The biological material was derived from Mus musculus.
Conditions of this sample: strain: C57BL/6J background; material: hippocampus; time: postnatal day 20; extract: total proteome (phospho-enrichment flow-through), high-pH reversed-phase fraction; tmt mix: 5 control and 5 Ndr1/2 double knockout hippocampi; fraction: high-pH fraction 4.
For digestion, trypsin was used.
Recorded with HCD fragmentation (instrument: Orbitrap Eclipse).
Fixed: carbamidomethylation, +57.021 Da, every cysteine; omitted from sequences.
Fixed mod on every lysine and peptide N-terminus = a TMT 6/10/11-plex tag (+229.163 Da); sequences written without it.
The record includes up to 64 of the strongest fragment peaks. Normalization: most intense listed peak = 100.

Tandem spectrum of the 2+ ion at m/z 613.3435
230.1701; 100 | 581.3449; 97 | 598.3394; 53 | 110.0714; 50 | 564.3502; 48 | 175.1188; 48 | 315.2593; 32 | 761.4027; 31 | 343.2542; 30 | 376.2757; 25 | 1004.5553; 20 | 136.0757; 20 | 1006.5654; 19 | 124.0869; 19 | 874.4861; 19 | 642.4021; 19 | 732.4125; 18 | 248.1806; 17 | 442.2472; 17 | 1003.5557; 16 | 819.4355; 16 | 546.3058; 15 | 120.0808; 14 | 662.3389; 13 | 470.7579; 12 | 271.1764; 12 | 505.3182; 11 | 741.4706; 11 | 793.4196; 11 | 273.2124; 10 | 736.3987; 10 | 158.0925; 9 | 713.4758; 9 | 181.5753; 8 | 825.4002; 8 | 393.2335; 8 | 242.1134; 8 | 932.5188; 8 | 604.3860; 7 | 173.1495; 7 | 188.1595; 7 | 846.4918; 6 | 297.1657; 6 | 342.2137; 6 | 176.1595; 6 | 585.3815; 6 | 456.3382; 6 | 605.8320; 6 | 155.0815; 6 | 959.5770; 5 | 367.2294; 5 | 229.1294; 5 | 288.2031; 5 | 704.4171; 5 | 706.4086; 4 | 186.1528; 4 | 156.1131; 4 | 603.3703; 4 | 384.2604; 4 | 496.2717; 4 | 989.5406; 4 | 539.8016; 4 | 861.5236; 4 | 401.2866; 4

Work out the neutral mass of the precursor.
Computed: 1224.672 Da. Method: (m/z − 1.00728) × 2.

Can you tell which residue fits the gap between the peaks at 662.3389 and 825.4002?
The residue matching the gap of 163.0613 is tyrosine (Y), residue mass 163.0633.

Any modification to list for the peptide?
Affirmative: oxidation on M2.

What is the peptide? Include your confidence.
LM(ox)GDYLLR 99%

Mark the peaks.
* 175.1188 = y1
* 288.2031 = y2
* 401.2866 = y3
* 564.3502 = y4
* 736.3987 = y6
* 343.2542 = b1
* 662.3389 = b4
* 825.4002 = b5
* 158.0925 = y1-NH3
* 271.1764 = y2-NH3
* 384.2604 = y3-NH3
* 819.4355 = y7-CH4SO
* 598.3394 = b4-CH4SO
* 761.4027 = b5-CH4SO
* 874.4861 = b6-CH4SO
* 315.2593 = a1
* 581.3449 = parent-CH4SO++
* 136.0757 = imm(Y)
* 230.1701 = cleaved tag

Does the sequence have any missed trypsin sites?
Missed sites: 0.

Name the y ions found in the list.
y1, y2, y3, y4 and y6.